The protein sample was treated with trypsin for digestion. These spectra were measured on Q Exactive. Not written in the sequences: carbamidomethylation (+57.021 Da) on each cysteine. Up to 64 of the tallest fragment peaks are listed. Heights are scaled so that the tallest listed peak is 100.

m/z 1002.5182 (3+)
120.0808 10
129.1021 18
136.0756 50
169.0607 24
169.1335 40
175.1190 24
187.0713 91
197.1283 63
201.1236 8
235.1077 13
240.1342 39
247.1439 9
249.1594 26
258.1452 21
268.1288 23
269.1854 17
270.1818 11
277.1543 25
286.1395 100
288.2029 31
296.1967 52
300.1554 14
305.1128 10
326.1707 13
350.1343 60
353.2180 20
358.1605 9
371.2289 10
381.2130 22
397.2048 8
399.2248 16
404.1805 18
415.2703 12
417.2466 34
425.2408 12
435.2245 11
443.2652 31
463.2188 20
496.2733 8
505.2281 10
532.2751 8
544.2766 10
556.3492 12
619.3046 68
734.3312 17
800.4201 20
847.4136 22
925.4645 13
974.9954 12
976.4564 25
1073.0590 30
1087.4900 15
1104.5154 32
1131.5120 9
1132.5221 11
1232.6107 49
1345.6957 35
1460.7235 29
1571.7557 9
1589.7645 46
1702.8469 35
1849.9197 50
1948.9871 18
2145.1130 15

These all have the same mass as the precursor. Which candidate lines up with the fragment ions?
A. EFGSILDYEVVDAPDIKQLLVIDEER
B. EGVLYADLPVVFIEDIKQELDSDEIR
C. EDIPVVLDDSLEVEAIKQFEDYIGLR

Candidate B.

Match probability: 99%
What each peak is:
120.0808	immonium F
136.0756	immonium Y
169.0607	b2-H2O+
169.1335	internal PV-CO
175.1190	y1+
187.0713	b2+
197.1283	internal PV
235.1077	internal YA
247.1439	internal VF
249.1594	internal LY-CO
258.1452	a3+
268.1288	b3-H2O+
270.1818	internal GVL
277.1543	internal LY
286.1395	b3+
288.2029	y2+
296.1967	internal PVV
300.1554	internal ADL
326.1707	internal DLP
350.1343	internal YAD
358.1605	internal IED
371.2289	a4+
381.2130	b4-H2O+
397.2048	internal ADLP
399.2248	b4+
417.2466	y3+
425.2408	internal DLPV
443.2652	internal PVVF
463.2188	internal LYAD
505.2281	internal FIED
532.2751	y4+
544.2766	b5-H2O+
556.3492	internal PVVFI
619.3046	y5+
734.3312	y6+
847.4136	y7+
925.4645	y15++
974.9954	y16++
976.4564	y8+
1073.0590	y18++
1087.4900	y9-NH3+
1104.5154	y9+
1232.6107	y10+
1345.6957	y11+
1460.7235	y12+
1571.7557	y13-H2O+
1589.7645	y13+
1702.8469	y14+
1849.9197	y15+
1948.9871	y16+
2145.1130	y18+